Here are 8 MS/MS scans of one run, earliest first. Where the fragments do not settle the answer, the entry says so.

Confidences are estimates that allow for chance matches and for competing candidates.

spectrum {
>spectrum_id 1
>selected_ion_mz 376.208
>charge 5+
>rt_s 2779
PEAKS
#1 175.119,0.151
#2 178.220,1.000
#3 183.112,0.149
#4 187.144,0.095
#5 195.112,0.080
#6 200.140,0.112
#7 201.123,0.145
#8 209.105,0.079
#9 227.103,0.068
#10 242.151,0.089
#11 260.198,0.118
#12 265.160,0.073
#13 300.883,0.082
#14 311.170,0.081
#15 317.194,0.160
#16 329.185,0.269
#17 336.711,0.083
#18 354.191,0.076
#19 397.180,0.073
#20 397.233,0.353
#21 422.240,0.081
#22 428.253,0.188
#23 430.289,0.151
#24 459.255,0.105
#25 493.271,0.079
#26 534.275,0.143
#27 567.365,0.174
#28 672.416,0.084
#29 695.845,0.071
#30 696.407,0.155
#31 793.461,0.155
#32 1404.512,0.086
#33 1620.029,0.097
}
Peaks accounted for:
  260.198 y2
  567.365 y5
  696.407 y6
  793.461 y7
  397.233 y7²⁺
  265.160 y7³⁺
  200.140 b2
  329.185 b3
  428.253 b4
  183.112 b2-NH3
  311.170 b3-H2O
  534.275 b9-NH3²⁺
  209.105 internal-HA
  227.103 internal-PE
Candidate: KAEVEGK[GG]DLPEHAVLK (0.90)
Calculated mass: 1876.0054 Da; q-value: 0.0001; Measured neutral mass: 1876.004 Da; Stretches of unproven order: K1-A2, E5-L9, H12-V14, L15-K16

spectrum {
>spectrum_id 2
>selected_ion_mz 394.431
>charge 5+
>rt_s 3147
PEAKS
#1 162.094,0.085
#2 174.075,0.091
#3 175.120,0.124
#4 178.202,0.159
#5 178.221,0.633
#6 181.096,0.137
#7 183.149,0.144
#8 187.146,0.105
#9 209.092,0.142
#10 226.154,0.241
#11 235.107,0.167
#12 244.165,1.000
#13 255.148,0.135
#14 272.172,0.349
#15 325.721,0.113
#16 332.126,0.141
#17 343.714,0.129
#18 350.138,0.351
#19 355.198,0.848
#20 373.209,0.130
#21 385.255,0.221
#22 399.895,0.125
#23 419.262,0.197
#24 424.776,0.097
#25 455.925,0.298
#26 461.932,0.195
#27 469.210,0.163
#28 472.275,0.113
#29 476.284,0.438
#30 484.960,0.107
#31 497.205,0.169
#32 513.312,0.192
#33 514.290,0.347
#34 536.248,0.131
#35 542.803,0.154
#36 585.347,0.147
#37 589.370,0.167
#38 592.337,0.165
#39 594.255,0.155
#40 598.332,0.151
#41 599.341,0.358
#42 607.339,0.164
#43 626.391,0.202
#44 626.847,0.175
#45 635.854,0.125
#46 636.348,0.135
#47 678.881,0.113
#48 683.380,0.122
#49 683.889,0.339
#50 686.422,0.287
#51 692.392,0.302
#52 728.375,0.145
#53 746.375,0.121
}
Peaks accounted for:
  244.165 y2
  373.209 y3
  472.275 y4
  424.776 b7²⁺
  599.341 b10²⁺
  399.895 b10³⁺
  692.392 b12²⁺
  461.932 b12³⁺
  226.154 y2-H2O
  355.198 y3-H2O
  683.380 b12-H2O²⁺
  683.889 b12-NH3²⁺
  536.248 internal-PDHVS
Candidate: IGPK[GG]KPLPDHVSIVEPK (0.55) or IGPKK[GG]PLPDHVSIVEPK (0.35)
Measured neutral mass: 1967.119 Da

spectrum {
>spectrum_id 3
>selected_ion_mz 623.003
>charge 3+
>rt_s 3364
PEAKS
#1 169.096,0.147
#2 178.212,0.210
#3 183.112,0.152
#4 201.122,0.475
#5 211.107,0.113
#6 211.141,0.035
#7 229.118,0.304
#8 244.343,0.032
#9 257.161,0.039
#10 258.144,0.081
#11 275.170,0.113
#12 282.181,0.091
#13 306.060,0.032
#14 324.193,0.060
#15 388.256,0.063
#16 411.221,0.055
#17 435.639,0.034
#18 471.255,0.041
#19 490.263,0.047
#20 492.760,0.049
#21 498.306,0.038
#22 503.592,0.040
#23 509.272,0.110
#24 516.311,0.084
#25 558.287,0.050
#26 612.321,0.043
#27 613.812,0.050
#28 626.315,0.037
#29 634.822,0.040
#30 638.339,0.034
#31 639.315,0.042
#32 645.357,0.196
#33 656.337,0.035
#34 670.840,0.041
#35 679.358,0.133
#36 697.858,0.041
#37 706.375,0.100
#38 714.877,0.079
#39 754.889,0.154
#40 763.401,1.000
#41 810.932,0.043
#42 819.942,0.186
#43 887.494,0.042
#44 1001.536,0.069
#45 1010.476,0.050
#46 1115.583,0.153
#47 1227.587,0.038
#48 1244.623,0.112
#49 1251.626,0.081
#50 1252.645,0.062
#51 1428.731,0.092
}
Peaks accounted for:
  275.170 y2
  388.256 y3
  516.311 y4
  645.357 y5
  887.494 y6
  1001.536 y7
  1115.583 y8
  558.287 y8²⁺
  1244.623 y9
  679.358 y10²⁺
  1428.731 y11
  714.877 y11²⁺
  763.401 y12²⁺
  509.272 y12³⁺
  819.942 y13²⁺
  229.118 b2
  257.161 y2-H2O
  258.144 y2-NH3
  498.306 y4-H2O
  492.760 y7-NH3²⁺
  1227.587 y9-NH3
  613.812 y9-H2O²⁺
  670.840 y10-NH3²⁺
  754.889 y12-NH3²⁺
  810.932 y13-H2O²⁺
  211.107 b2-H2O
  324.193 b3-H2O
  201.122 a2
  169.096 internal-PA
  282.181 internal-LPA
  411.221 internal-PALE
Candidate: EVLPALENNK[GG]EQIQK (0.99)
Calculated mass: 1865.9847 Da; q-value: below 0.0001; Measured neutral mass: 1865.987 Da; Stretches of unproven order: E1-V2, Q14-K15

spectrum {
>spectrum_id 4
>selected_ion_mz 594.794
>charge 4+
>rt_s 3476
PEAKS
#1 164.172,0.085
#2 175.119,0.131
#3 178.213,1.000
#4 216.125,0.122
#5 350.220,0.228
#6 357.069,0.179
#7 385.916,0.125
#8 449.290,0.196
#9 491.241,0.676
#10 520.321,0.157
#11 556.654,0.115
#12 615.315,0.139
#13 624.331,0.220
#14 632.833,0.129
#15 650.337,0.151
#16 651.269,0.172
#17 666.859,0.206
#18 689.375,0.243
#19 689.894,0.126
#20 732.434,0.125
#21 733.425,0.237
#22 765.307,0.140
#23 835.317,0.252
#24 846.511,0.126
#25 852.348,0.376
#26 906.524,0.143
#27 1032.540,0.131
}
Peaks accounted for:
  175.119 y1
  491.241 y4
  651.269 y5
  765.307 y6
  852.348 y7
  350.220 b3
  449.290 b4
  520.321 b5
  632.833 b11²⁺
  689.375 b12²⁺
  835.317 y7-NH3
  1032.540 b9-NH3
  624.331 b11-NH3²⁺
Candidate: VIHVAGK[GG]ETTNIFSNC[Carbamidomethyl]GC[Carbamidomethyl]VR (0.99)
Calculated mass: 2375.1474 Da; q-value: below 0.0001; Measured neutral mass: 2375.147 Da; Stretches of unproven order: V1-H3, G6-N11, G17-V19

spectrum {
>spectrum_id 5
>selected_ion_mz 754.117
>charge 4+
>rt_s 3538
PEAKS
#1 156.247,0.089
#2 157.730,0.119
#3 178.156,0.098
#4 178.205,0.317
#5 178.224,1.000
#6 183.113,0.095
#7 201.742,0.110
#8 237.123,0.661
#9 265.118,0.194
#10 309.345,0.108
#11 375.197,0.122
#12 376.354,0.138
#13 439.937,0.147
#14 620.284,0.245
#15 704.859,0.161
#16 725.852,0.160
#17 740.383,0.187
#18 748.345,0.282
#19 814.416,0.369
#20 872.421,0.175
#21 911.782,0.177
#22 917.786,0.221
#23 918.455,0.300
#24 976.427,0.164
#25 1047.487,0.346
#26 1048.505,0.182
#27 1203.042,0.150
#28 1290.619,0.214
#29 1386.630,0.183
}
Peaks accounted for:
  375.197 y3
  620.284 y5
  748.345 y6
  918.455 y8
  1047.487 y9
  814.416 y13²⁺
  265.118 b2
  1386.630 b12
  1048.505 b17²⁺
  237.123 a2
Candidate: TYEEGLKHEANNPQLK[GG]EGLQNMEAR (0.90)
Calculated mass: 3012.4359 Da; Measured neutral mass: 3012.439 Da; Stretches of unproven order: T1-Y2, E3-N12, P13-K16, G18-L19, N21-M22, E23-R25

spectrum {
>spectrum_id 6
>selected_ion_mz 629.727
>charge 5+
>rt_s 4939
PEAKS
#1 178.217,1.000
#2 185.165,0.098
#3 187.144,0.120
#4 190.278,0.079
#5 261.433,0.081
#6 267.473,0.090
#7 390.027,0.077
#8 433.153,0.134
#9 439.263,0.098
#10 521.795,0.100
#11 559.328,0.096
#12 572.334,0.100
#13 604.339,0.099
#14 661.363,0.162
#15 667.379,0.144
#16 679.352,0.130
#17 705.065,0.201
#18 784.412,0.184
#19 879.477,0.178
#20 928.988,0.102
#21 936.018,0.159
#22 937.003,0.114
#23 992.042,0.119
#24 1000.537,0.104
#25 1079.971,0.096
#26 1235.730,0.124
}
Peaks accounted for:
  1235.730 y9
  879.477 y14²⁺
  936.018 y15²⁺
  433.153 b3
Candidate: MWDLSSNQAIQIAQHDAPVK[GG]TIHWIK (0.55) or MWDLSSNQAIQIAQHDAPVKTIHWIK[GG] (0.05)
Measured neutral mass: 3143.599 Da

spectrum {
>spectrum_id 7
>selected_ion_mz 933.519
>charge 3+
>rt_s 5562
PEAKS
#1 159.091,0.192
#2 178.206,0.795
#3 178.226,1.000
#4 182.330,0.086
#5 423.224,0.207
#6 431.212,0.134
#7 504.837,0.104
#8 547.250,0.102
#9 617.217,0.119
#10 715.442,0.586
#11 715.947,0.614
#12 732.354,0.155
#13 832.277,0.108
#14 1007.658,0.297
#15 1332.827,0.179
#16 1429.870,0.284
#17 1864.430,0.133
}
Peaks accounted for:
  1007.658 y9
  1332.827 y12
  1429.870 y13
  715.442 y13²⁺
  431.212 b3
  423.224 internal-DPLP
  159.091 immonium W
  715.947 y13²⁺ iso1
Candidate: MIWWANK[GG]DPLPPLDPQAIKPILK (0.60)
Measured neutral mass: 2797.535 Da

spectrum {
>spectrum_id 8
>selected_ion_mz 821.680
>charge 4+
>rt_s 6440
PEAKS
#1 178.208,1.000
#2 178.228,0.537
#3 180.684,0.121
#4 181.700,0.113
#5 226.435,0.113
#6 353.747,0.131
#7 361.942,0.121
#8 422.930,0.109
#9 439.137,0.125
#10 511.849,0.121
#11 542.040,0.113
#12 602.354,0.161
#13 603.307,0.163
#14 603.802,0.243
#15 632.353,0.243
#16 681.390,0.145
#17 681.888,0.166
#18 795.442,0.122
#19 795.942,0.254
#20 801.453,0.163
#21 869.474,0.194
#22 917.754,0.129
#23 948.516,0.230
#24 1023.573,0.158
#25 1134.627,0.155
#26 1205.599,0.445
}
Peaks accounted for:
  602.354 y6
  801.453 y8
  948.516 y9
  1205.599 y11
  603.307 y11²⁺
  1134.627 b8
  681.390 b10²⁺
  795.442 b12²⁺
  681.888 b10²⁺ iso1
Candidate: K[GG]LWHQLTLQVLDFVQDPC[Carbamidomethyl]FAQGDGLIK (0.90)
Calculated mass: 3282.6860 Da; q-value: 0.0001; Measured neutral mass: 3282.691 Da; Stretches of unproven order: K1-L8, Q9-V10, L11-D12, F13-D16, P17-C18, A20-Q21, G22-K27

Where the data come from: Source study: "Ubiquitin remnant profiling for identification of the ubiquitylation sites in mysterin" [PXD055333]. In terms of species, the sample is from Homo sapiens. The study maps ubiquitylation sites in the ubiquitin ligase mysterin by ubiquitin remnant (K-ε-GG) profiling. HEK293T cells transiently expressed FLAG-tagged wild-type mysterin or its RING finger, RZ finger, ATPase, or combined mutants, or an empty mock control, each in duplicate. Sample details: strain: HEK293T; material: cells; genotype: mysterin RING finger mutant (H4014N) overexpression; extract: K-ε-GG ubiquitin remnant peptide enrichment. Proteolytic enzyme: trypsin. Instrument: Orbitrap Fusion Lumos (fragmentation by HCD).